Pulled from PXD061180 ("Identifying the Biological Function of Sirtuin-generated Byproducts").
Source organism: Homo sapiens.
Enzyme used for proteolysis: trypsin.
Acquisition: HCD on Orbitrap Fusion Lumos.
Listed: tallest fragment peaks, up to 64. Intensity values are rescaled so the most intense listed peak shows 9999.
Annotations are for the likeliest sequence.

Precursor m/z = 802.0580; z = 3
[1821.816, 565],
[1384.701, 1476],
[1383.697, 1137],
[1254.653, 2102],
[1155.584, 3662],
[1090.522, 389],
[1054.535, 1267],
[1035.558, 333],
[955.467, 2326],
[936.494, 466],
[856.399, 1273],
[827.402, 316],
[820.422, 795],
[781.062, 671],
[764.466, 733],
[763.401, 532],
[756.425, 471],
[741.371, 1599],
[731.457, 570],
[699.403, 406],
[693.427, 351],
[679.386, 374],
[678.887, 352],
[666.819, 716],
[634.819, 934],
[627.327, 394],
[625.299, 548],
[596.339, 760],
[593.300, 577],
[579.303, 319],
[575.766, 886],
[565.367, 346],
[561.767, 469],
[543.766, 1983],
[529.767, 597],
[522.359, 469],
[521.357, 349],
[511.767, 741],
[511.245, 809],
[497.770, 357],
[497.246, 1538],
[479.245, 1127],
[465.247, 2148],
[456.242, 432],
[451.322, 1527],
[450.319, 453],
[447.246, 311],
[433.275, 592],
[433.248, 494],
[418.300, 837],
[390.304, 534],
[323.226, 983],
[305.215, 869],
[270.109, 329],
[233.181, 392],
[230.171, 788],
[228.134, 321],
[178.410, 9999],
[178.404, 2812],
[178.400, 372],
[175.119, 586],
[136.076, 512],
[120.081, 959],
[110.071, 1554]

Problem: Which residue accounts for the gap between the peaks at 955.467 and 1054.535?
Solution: Subtraction gives 99.068, which matches the residue mass of valine (V) (99.068).

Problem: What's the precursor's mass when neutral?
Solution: Multiplying (m/z − 1.00728) by 3 gives a neutral mass of 2403.152 Da.

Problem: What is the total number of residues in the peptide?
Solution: The peptide is 18 residues long.

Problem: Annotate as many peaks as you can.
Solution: immonium H 110.071; immonium F 120.081; y1 175.119; tag ion 305.215; a1 390.304; b1 418.300; b6^2 511.245; b7^2 575.766; b8^2 625.299; y5 627.327; b9-H2O^2 666.819; y6 741.371; b4-CH4SO 763.401; b5-CH4SO 820.422; b4 827.402; y7 856.399; y8 955.467; y9 1054.535; y10 1155.584; y11 1254.653; y12 1383.697; y12 iso1 1384.701; y16-H2O 1821.816

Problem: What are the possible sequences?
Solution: [TMTpro]-LM[Oxidation]M[Oxidation]DGHEVTVVDNFFTGR [99%]

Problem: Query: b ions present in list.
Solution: b1, b4, b6, b7 and b8.

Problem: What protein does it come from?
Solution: UDP-glucuronic acid decarboxylase 1 (UXS1, Q8NBZ7), residues 108 to 125.

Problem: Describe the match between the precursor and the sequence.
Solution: Theoretical m/z = 802.0581, thus error = -0.1 ppm.

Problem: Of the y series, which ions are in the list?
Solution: y1, y5, y6, y7, y8, y9, y10, y11 and y12.